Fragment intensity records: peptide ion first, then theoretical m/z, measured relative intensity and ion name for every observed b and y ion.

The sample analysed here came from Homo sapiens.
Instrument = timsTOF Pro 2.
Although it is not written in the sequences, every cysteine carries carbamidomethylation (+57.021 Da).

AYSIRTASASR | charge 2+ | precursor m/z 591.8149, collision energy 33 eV
262.151 82 y2
322.140 176 b3
420.220 276 y4
491.257 182 y5
591.325 264 b5
592.305 999 y6
850.442 69 b8
921.479 151 b9
1008.511 239 b10

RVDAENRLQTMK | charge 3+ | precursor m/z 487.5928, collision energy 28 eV
371.204 153 b3
379.201 166 y3
421.217 694 b7^2+
445.747 333 y7^2+
541.789 638 b9^2+
571.283 166 b5
592.313 999 b10^2+
620.344 139 y5
657.833 569 b11^2+
685.326 347 b6

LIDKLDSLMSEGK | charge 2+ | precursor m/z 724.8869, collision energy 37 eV
227.175 500 b2
333.177 538 y3
342.202 557 b3
420.209 903 y4
470.297 749 b4
551.249 922 y5
583.381 211 b5
664.333 999 y6
698.408 500 b6
751.365 768 y7
866.392 960 y8
898.524 749 b8
979.477 384 y9
1107.571 941 y10
1222.598 461 y11
1245.640 922 b11

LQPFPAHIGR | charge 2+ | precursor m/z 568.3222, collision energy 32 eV
242.150 300 b2
339.203 333 b3
482.283 255 y4
553.320 400 y5
650.373 999 y6
797.442 255 y7
894.494 966 y8
1022.553 466 y9

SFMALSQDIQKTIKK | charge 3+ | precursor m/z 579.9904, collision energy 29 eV
275.208 790 y2
366.148 999 b3
388.292 387 y3
429.792 403 y7^2+
489.340 999 y4
551.335 644 y9^2+
594.851 758 y10^2+
617.434 210 y5
651.393 677 y11^2+
686.912 967 y12^2+
745.493 338 y6
752.432 387 y13^2+
825.966 870 y14^2+
973.604 161 y8
1188.695 419 y10
1301.779 161 y11

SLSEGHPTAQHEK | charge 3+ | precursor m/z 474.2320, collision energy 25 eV
413.214 581 y3
474.238 953 y8^2+
502.749 267 y9^2+
504.741 476 b10^2+
567.270 325 y10^2+
610.786 709 y11^2+
611.278 639 b6
612.310 337 y5
667.328 290 y12^2+
713.358 453 y6
810.410 999 y7

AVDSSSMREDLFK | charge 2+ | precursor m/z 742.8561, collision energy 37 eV
286.140 487 b3
294.181 999 y2
373.172 256 b4
407.265 602 y3
460.204 295 b5
522.292 551 y4
547.236 717 b6
807.436 487 y6
834.377 320 b8
938.476 884 y7
963.420 692 b9
1025.508 461 y8
1078.447 704 b10
1112.541 128 y9
1191.531 410 b11
1199.573 474 y10
1314.599 551 y11
1338.599 423 b12

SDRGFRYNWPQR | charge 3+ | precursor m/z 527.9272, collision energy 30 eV
293.658 852 y4^2+
303.178 353 y2
400.230 852 y3
498.736 646 b8^2+
563.257 852 b5
586.310 999 y4
591.776 397 b9^2+
612.307 808 y9^2+
640.302 147 b10^2+
700.353 147 y5
704.331 309 b11^2+
863.416 309 y6
996.465 514 b8

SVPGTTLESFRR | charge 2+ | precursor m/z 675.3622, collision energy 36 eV
478.288 999 y3
543.277 486 b6
565.320 135 y4
807.447 486 y6
908.495 607 y7
1066.564 324 y9
1163.617 635 y10

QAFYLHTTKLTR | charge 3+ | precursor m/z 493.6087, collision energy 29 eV
276.167 185 y2
380.692 999 b6^2+
389.251 171 y3
428.754 630 y7^2+
485.296 568 y8^2+
517.346 301 y4
566.827 137 y9^2+
618.393 493 y5
640.362 390 y10^2+
675.880 479 y11^2+
719.441 719 y6
856.500 192 y7
969.584 82 y8
1132.647 329 y9

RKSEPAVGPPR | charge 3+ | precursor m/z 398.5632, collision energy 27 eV
272.172 574 y2
369.224 643 y3
372.235 356 b3
426.246 999 y4
501.278 482 b4
525.314 528 y5
596.352 494 y6
598.331 115 b5
669.368 253 b6

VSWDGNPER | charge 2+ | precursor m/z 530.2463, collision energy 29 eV
401.214 622 y3
515.257 579 y4
572.279 999 y5
687.306 491 y6
873.385 88 y7
960.417 96 y8